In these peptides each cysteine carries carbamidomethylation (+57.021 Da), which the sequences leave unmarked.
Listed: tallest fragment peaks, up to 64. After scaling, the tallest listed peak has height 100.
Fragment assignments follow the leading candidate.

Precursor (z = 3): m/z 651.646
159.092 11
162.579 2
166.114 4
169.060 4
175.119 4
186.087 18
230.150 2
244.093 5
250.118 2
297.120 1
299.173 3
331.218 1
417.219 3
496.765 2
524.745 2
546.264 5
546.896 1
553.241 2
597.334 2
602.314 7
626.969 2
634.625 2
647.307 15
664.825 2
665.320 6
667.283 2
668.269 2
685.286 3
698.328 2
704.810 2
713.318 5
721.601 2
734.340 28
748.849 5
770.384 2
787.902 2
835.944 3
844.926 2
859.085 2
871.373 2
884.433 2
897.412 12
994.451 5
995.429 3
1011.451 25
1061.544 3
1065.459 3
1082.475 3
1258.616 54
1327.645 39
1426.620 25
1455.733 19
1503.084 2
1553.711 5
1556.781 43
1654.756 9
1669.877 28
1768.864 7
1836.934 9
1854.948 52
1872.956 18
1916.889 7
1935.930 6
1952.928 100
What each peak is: 175.12 is y1 +R, 331.22 is y2 +R, 166.11 is y2++, 524.75 is y8++, 1258.62 is y10 +PL, 713.32 is y11++ +S(+79.97), 1553.71 is y12 +K, 1654.76 is y13 +T, 884.43 is y14++ +L, 186.09 is b2 +GQ, 299.17 is b3 +L, 1327.65 is y11-H3PO4, 704.81 is y11-NH3++, 1455.73 is y12-H3PO4, 1556.78 is y13-H3PO4, 1669.88 is y14-H3PO4, 169.06 is b2-NH3, 597.33 is b6-H3PO4, 1952.93 is p
Ranked matches:
#1 GQLTKS(+79.97)PLAQMEEERR (prob. 0.99)
Elemental formula: C77H134N25O30PS | Matched intensity: 53% | Bonds covered: 8 of 15 | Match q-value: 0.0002 | Neutral mass: 1951.916 Da | Stretches of unproven order: G1-Q2, P7-L8, A9-E14
Probably mixed in: QANEQNWANYSTEQNR/3 at m/z 651.62, with 417.22 is y3, 546.26 is y4, 647.31 is y5, 685.29 is b6, 734.34 is y6, 871.37 is b7, 897.41 is y7, 1011.45 is y8

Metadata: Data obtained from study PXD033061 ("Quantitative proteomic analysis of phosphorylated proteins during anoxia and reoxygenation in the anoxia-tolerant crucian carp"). The biological material was derived from Carassius carassius. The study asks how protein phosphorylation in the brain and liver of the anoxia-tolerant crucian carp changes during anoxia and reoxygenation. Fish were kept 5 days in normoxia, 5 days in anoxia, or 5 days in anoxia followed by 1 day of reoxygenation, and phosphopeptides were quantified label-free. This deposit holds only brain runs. Recorded for this sample: material: brain; extract: phosphopeptides (TiO2 enrichment). For digestion, trypsin was used. The mass spectrometer used for acquisition was Q Exactive.